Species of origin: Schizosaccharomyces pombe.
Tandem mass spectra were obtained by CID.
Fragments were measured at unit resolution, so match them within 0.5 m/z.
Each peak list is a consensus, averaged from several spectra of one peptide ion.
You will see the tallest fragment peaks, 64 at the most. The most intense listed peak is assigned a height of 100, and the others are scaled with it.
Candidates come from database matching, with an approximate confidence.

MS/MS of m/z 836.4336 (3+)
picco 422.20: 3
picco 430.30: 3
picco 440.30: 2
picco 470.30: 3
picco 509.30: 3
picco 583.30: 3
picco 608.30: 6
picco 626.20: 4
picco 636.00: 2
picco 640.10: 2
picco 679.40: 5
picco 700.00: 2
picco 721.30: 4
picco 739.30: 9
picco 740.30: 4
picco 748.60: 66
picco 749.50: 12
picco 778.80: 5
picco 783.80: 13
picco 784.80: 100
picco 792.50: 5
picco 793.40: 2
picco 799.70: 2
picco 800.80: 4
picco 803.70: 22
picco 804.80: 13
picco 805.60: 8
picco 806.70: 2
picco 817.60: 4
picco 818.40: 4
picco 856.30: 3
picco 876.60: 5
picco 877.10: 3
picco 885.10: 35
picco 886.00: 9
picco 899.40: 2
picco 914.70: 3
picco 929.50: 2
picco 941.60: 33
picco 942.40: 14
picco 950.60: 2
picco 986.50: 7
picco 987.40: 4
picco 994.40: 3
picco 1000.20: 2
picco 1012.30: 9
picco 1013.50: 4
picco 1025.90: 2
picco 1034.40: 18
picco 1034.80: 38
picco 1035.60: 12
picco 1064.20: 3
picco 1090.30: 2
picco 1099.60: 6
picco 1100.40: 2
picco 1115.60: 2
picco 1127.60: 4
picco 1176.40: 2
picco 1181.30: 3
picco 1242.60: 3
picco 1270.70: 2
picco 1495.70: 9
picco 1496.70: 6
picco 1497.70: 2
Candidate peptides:
* VGPGEWIC(+57.02)IPGAGGGLGHLAVQYAK | 0.99
Modified residues: carbamidomethylation on C8 | Elemental formula: C114H175N31O31S | Matched intensity: 70% | Taxon: Schizosaccharomyces pombe | Order not shown by the fragments: G4-E5, P10-A12, A20-V21, Y23-A24
Annotated peaks:
- 422.20: b5-H2O
- 440.30: b5
- 509.30: y4
- 626.20: b6
- 636.00: y13^2+
- 679.40: y6
- 721.30: b7-H2O
- 739.30: b7
- 740.30: b7 isotope
- 748.60: y16^2+
- 784.80: y23^3+
- 792.50: y7
- 793.40: y7 isotope
- 803.70: y24^3+
- 885.10: y18^2+
- 899.40: b8
- 929.50: y8
- 941.60: y19^2+
- 986.50: y9
- 987.40: y9 isotope
- 994.40: b9-H2O
- 1000.20: b21^2+
- 1012.30: b9
- 1034.80: y20^2+
- 1064.20: b22^2+
- 1099.60: y10
- 1100.40: y10 isotope
- 1127.60: y22^2+
- 1181.30: b24^2+
- 1270.70: y13
- 1495.70: y16
- 1496.70: y16 isotope